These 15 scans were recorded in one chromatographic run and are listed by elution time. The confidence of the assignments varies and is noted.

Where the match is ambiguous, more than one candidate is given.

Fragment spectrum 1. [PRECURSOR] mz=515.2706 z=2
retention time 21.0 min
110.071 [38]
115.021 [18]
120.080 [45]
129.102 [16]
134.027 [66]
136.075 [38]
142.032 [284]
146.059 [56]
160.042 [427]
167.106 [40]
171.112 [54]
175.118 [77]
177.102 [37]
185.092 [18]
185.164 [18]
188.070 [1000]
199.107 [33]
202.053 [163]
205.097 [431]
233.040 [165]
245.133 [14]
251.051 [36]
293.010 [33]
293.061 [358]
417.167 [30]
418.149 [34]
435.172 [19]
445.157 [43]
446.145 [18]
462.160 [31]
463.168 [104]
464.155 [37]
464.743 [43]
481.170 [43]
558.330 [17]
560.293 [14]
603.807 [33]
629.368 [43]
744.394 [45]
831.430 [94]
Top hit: TPSDAALAQR (confidence 90%)
Modifications: none | Elemental formula: C42H72N14O16 | Backbone bonds with an ion: 6 of 9
Peak labels: 171.112 (a2), 175.118 (y1), 199.107 (b2), 464.743 (y9 2+), 558.330 (y5), 629.368 (y6), 744.394 (y7), 831.430 (y8)

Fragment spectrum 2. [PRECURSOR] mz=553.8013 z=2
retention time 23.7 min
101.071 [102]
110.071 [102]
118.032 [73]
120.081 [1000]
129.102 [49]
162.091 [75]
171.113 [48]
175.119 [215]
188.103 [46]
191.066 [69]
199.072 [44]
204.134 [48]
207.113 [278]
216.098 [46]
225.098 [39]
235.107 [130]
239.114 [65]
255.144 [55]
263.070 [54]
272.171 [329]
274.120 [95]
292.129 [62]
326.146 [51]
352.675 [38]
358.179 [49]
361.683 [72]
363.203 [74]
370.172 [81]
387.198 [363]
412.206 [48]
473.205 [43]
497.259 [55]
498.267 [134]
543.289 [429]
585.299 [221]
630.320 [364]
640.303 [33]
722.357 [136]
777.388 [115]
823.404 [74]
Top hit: LGLTHSPEPR (confidence 99%)
Modifications: none | Elemental formula: C48H79N15O15 | Backbone bonds with an ion: 8 of 9
Peak labels: 110.071 (imm H), 171.113 (b2), 175.119 (y1), 255.144 (y2-NH3), 272.171 (y2), 326.146 (THS internal), 352.675 (y6-H2O 2+), 361.683 (y6 2+), 412.206 (y7 2+), 497.259 (y9 2+), 498.267 (y4), 585.299 (y5), 722.357 (y6), 823.404 (y7)

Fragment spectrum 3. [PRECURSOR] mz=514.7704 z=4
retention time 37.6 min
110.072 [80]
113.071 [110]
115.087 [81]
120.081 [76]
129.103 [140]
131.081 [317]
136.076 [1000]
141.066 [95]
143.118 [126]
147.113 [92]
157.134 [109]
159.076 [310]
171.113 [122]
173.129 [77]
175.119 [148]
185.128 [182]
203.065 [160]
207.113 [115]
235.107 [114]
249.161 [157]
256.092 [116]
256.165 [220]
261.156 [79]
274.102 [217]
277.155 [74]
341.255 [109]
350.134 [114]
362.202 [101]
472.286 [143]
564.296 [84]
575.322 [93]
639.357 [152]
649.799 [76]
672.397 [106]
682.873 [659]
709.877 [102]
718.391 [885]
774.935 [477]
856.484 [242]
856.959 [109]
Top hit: ASDAYLASGAHRPTPTITAR (confidence 90%)
Modifications: none | Elemental formula: C88H142N28O29 | Backbone bonds with an ion: 9 of 19
Peak labels: 110.072 (imm H), 131.081 (a2), 136.076 (imm Y), 141.066 (b2-H2O), 157.134 (LA-CO internal), 159.076 (b2), 175.119 (y1), 185.128 (LA internal), 203.065 (SD internal), 207.113 (AY-CO internal), 235.107 (AY internal), 249.161 (YL-CO internal), 256.092 (b3-H2O), 274.102 (b3), 277.155 (YL internal), 350.134 (DAY internal), 575.322 (y10 2+), 639.357 (y12 2+), 682.873 (y13 2+), 709.877 (y14-NH3 2+), 718.391 (y14 2+), 774.935 (y15 2+), 856.484 (y8)

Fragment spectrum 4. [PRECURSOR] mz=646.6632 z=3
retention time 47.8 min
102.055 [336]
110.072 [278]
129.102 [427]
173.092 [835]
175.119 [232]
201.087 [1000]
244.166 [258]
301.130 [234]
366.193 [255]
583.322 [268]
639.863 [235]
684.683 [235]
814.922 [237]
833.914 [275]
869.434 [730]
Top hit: AEAGDTDIHALLPESSRR (confidence 90%)
Modifications: none | Elemental formula: C80H132N26O30 | Backbone bonds with an ion: 6 of 17
Peak labels: 102.055 (imm E), 110.072 (imm H), 173.092 (a2), 175.119 (y1), 201.087 (b2), 366.193 (y6 2+), 583.322 (y10 2+), 639.863 (y11 2+), 833.914 (y15 2+), 869.434 (y16 2+)

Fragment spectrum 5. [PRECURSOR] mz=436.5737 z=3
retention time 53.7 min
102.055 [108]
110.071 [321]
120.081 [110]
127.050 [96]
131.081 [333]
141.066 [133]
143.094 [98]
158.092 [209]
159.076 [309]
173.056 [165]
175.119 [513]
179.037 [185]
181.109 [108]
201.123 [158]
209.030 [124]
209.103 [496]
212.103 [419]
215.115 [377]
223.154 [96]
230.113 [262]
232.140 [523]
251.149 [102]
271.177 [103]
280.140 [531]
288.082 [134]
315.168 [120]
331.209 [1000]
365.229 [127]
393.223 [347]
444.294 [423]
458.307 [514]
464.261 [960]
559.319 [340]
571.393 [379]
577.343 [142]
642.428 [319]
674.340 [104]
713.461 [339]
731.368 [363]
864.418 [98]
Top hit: AHALAIGDDLVGR (confidence 99%)
Modifications: none | Elemental formula: C56H94N18O18 | Backbone bonds with an ion: 11 of 12
Peak labels: 110.071 (imm H), 158.092 (y1-NH3), 173.056 (GD internal), 175.119 (y1), 181.109 (a2), 209.103 (b2), 215.115 (y2-NH3), 232.140 (y2), 280.140 (b3), 288.082 (GDD internal), 331.209 (y3), 365.229 (a4), 393.223 (b4), 444.294 (y4), 464.261 (b5), 559.319 (y5), 577.343 (b6), 674.340 (y6), 731.368 (y7), 864.418 (b9)

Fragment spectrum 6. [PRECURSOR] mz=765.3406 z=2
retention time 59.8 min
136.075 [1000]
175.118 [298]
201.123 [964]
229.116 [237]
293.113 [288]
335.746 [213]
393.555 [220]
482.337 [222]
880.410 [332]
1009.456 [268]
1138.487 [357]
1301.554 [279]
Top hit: EVYEEFDNESLR (confidence 90%)
Modifications: none | Elemental formula: C66H96N16O26 | Backbone bonds with an ion: 5 of 11
Peak labels: 136.075 (imm Y), 175.118 (y1), 201.123 (a2), 229.116 (b2), 293.113 (YE internal), 880.410 (y7), 1009.456 (y8), 1138.487 (y9), 1301.554 (y10)

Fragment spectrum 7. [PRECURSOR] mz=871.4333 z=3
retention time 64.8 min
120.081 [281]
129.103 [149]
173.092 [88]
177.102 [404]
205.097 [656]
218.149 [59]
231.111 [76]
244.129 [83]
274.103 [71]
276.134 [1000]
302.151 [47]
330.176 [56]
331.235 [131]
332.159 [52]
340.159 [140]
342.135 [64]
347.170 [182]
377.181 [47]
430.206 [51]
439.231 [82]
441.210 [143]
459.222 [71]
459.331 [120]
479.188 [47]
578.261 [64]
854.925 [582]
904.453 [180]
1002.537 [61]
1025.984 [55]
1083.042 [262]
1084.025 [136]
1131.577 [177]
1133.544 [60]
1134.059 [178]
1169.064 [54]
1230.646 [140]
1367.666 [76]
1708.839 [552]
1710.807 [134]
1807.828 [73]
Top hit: GFAATGGGSVVPDEHVEALDEDKLAK (confidence 90%)
Modifications: none | Elemental formula: C113H178N30O41 | Backbone bonds with an ion: 11 of 25
Peak labels: 120.081 (imm F), 129.103 (y1-H2O), 173.092 (AT internal), 177.102 (a2), 205.097 (b2), 218.149 (y2), 244.129 (DK internal), 276.134 (b3), 331.235 (y3), 347.170 (b4), 430.206 (b5-H2O), 459.331 (y4), 479.188 (PDEH internal), 854.925 (y15 2+), 904.453 (b11), 1002.537 (y9), 1083.042 (y21 2+), 1131.577 (y10), 1133.544 (y22 2+), 1169.064 (y23 2+), 1230.646 (y11), 1708.839 (y15)

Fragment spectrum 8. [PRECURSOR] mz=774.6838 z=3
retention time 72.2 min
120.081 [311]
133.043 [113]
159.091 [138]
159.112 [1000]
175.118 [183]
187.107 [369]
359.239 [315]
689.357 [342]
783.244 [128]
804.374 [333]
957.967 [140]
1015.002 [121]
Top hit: SVFDHVVC[+57.0215]VDDGSTDGTGDIAR (confidence 60%)
Peak labels: 120.081 (imm F), 133.043 (imm C(cam)), 159.112 (a2), 175.118 (y1), 187.107 (b2), 359.239 (y3), 689.357 (y7), 804.374 (y8)

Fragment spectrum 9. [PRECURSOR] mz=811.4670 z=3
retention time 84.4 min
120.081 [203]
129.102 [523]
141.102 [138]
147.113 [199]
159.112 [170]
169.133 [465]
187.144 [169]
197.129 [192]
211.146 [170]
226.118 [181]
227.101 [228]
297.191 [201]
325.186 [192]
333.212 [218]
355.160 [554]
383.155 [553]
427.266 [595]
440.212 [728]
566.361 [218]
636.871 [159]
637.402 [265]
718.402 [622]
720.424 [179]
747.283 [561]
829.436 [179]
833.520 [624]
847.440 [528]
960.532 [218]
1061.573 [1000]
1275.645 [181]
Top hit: IGKQPIPVPAGVDVTIEGQSISVK (confidence 90%)
Modifications: none | Elemental formula: C109H186N28O34 | Backbone bonds with an ion: 10 of 23
Peak labels: 129.102 (y1-H2O), 141.102 (b3-H2O 2+), 147.113 (y1), 169.133 (PV-CO internal), 197.129 (PV internal), 211.146 (PI internal), 226.118 (QP internal), 325.186 (VPAG internal), 333.212 (y3), 427.266 (b4), 440.212 (PAGVD internal), 636.871 (b13 2+), 637.402 (b6), 718.402 (y7), 829.436 (y8-H2O), 833.520 (b8), 847.440 (y8), 960.532 (y9), 1061.573 (y10)

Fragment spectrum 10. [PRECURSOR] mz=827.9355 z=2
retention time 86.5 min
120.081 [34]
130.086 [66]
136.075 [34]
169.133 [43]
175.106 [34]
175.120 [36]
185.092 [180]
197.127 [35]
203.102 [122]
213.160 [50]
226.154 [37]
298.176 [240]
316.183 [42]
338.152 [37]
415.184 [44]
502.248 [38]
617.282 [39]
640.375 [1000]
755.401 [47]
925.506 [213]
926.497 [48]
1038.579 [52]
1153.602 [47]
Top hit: TTLADDLGIDPGPTLR (confidence 99%)
Modifications: none | Elemental formula: C71H119N19O26 | Backbone bonds with an ion: 8 of 15
Peak labels: 175.106 (a2), 175.120 (y1), 185.092 (b2-H2O), 203.102 (b2), 298.176 (b3-H2O), 316.183 (b3), 415.184 (LADD internal), 502.248 (b5), 617.282 (b6), 640.375 (y6), 755.401 (y7), 925.506 (y9), 1038.579 (y10), 1153.602 (y11)

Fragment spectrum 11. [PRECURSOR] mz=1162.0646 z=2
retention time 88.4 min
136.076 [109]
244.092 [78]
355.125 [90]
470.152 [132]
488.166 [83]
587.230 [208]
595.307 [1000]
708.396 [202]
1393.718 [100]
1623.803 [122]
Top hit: ENEDVITEEESQVLLPSYTK (confidence 90%)
Modifications: none | Elemental formula: C100H159N23O40 | Backbone bonds with an ion: 7 of 19
Peak labels: 136.076 (imm Y), 244.092 (b2), 355.125 (b3-H2O), 470.152 (b4-H2O), 488.166 (b4), 587.230 (b5), 595.307 (y5), 708.396 (y6), 1393.718 (y12), 1623.803 (y14)

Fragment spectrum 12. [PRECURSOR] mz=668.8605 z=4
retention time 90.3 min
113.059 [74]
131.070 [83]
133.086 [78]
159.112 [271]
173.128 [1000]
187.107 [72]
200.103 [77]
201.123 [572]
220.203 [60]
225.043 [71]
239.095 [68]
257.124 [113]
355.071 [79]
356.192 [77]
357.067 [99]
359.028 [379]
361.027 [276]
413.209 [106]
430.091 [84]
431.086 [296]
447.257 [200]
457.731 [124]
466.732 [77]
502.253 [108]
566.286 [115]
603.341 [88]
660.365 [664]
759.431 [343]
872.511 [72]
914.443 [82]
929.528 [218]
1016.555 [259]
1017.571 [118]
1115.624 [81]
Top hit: TVSGAATATTAAAGAVGGAAVSGIVGGVTGAAK (confidence 90%)
Modifications: none | Elemental formula: C112H194N34O41 | Backbone bonds with an ion: 9 of 32
Peak labels: 159.112 (VS-CO internal), 173.128 (a2), 187.107 (VS internal), 200.103 (GAA internal), 201.123 (b2), 257.124 (GGAA internal), 447.257 (y5), 603.341 (y7), 660.365 (y8), 759.431 (y9), 872.511 (y10), 914.443 (b11-H2O), 929.528 (y11), 1016.555 (y12), 1115.624 (y13)

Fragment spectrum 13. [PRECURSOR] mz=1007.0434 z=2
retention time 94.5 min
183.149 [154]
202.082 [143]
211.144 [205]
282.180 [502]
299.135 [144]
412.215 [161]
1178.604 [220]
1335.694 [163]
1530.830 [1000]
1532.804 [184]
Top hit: NSPLAPVGVFDSGVGGLTVAR (confidence 90%)
Modifications: none | Elemental formula: C89H145N25O28 | Backbone bonds with an ion: 5 of 20
Peak labels: 183.149 (PL-CO internal), 202.082 (b2), 211.144 (PL internal), 282.180 (PLA internal), 299.135 (b3), 412.215 (b4), 1178.604 (y12), 1530.830 (y16)

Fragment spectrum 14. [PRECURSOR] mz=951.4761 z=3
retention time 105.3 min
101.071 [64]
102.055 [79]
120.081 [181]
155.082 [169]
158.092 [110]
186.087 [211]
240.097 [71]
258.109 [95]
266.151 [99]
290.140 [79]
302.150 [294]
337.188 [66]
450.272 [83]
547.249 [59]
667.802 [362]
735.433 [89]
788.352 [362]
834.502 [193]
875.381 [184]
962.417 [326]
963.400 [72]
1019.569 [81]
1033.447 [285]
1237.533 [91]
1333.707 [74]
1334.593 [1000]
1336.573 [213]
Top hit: NAPPAALTALVEQLEPGFASSPQSGEDR (confidence 90%)
Modifications: none | Elemental formula: C123H194N34O44 | Backbone bonds with an ion: 9 of 27
Peak labels: 101.071 (imm Q), 102.055 (imm E), 120.081 (imm F), 155.082 (PG internal), 158.092 (a2), 186.087 (b2), 240.097 (EQ-H2O internal), 258.109 (EQ internal), 266.151 (APP internal), 290.140 (y2), 302.150 (PGF internal), 337.188 (APPA internal), 450.272 (PPAAL internal), 547.249 (PGFASS internal), 667.802 (y13 2+), 788.352 (y7), 875.381 (y8), 962.417 (y9), 1019.569 (b11), 1033.447 (y10), 1237.533 (y12), 1334.593 (y13)

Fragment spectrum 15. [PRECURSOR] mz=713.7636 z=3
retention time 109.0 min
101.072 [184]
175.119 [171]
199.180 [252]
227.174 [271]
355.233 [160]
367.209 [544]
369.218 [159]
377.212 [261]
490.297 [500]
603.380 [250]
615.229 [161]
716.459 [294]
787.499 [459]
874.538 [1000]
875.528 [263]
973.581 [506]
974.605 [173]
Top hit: ILQATPVTATGLVSALLLTTR (confidence 90%)
Modifications: none | Elemental formula: C96H171N25O29 | Backbone bonds with an ion: 9 of 20
Peak labels: 101.072 (imm Q), 175.119 (y1), 199.180 (a2), 227.174 (b2), 355.233 (b3), 377.212 (y3), 490.297 (y4), 603.380 (y5), 716.459 (y6), 787.499 (y7), 874.538 (y8)

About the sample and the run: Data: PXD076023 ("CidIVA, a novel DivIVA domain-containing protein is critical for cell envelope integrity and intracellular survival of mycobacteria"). The proteins were cleaved with trypsin. Instrument used: orbitrap. Fragmentation used: HCD.